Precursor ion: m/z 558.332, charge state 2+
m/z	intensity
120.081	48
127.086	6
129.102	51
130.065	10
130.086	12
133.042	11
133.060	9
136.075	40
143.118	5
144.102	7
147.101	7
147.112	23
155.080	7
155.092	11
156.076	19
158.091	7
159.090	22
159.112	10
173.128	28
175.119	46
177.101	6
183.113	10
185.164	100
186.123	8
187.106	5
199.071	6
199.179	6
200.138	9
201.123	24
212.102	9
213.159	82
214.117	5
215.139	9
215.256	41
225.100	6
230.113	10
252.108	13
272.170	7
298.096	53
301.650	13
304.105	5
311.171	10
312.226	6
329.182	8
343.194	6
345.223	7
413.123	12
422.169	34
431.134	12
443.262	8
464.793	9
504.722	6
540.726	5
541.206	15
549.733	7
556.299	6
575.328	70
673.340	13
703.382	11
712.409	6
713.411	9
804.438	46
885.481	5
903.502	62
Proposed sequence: VIVTQPGFVR
Posterior probability: 99%
PTMs: none | Matched intensity: 50% | Bond coverage: 5 of 9 | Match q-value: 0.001 | Species: Mus musculus | Neutral mass: 1114.649 Da | Specificity: one end was not made by the enzyme | Order taken from the database: V1-I2, P6-V9
Fragment matches: 175.119 = y1; 575.328 = y5; 703.382 = y6; 804.438 = y7; 903.502 = y8; 213.159 = b2; 312.226 = b3; 158.091 = y1-NH3; 185.164 = a2; 127.086 = int(PG-CO); 155.080 = int(PG); 173.128 = int(VT-CO); 183.113 = int(VT-H2O); 201.123 = int(VT); 212.102 = int(TQ-H2O); 230.113 = int(TQ); 311.171 = int(VTQ-H2O); 329.182 = int(VTQ); 120.081 = imm F

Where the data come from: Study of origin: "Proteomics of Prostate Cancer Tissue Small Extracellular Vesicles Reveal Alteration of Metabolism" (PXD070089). Material from Mus musculus was analysed. Sample details: material: prostate tissue small extracellular vesicles; extract: ultracentrifugation with iodixanol density cushion. Digestion protease: trypsin. Spectra were recorded on Q Exactive HF using HCD fragmentation.